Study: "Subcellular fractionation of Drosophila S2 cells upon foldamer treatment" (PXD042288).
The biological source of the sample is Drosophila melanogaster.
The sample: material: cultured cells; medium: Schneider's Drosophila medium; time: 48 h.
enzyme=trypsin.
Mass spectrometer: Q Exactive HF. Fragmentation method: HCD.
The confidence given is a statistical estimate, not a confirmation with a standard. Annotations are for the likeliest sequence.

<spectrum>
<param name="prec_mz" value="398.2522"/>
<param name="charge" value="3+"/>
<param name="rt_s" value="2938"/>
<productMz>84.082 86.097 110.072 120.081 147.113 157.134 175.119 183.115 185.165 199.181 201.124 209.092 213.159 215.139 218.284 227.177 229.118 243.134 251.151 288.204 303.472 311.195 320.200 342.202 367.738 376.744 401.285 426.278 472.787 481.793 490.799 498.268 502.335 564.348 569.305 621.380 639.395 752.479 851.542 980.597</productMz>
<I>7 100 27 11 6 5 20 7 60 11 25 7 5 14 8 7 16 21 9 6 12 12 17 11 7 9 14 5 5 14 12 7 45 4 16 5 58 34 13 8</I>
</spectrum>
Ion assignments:
L/I immonium: 86.10
H immonium: 110.07
y1: 175.12
a2: 185.17
int(LI-28): 199.18
int(EV-28): 201.12
b2: 213.16
int(TL): 215.14
int(LI): 227.18
int(EV): 229.12
int(IE): 243.13
int(LH): 251.15
y2: 288.20
y5-18^2: 311.20
y5^2: 320.20
b3: 342.20
y6-18^2: 367.74
y6^2: 376.74
y3: 401.29
y7^2: 426.28
y8-18^2: 481.79
y8^2: 490.80
y4: 502.34
y5-18: 621.38
y5: 639.40
y6: 752.48
y7: 851.54
y8: 980.60
Matches:
* VIEVLHTLIR - 99%
Modified residues: none | Elemental formula: C55H97N15O14 | Precursor mass error: +0.7 ppm | Protein: Golgi-specific brefeldin A-resistance guanine nucleotide exchange factor 1 (garz, A1Z8W8) | Order not shown by the fragments: V1-I2